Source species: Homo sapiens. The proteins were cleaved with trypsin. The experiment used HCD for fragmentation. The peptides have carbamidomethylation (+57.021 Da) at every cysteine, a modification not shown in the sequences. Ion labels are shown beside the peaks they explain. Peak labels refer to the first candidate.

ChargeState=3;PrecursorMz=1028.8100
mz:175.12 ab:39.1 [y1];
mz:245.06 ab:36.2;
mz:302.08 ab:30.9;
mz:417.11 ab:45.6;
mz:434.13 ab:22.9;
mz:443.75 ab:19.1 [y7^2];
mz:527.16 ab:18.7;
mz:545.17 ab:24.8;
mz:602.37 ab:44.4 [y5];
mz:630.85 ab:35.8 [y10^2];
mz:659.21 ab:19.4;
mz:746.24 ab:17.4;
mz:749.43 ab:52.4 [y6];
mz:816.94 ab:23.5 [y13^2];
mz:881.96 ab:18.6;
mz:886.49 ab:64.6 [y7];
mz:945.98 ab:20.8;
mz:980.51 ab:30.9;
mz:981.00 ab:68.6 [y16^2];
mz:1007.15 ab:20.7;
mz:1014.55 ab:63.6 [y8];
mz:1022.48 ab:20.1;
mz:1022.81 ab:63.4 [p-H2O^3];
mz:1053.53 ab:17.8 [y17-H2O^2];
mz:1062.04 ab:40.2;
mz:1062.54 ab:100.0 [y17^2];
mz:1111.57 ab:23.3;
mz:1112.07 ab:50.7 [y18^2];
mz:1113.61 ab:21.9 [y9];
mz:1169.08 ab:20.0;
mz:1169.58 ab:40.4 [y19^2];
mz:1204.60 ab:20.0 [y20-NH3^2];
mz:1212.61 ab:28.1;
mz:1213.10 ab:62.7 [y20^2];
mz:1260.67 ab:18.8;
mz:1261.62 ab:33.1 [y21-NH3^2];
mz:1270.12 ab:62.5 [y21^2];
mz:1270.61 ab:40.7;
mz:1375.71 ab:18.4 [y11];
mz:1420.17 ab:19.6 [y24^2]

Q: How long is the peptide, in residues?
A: The peptide has 26 residues.

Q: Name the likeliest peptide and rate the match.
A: MNGDQNSDVYAQEKQ[Deamidated]DFVQHFSQIVR [fairly confident, 90%]; MNGDQNSDVYAQ[Deamidated]EKQDFVQHFSQIVR [doubtful, 5%]
The peaks do not settle the modification site.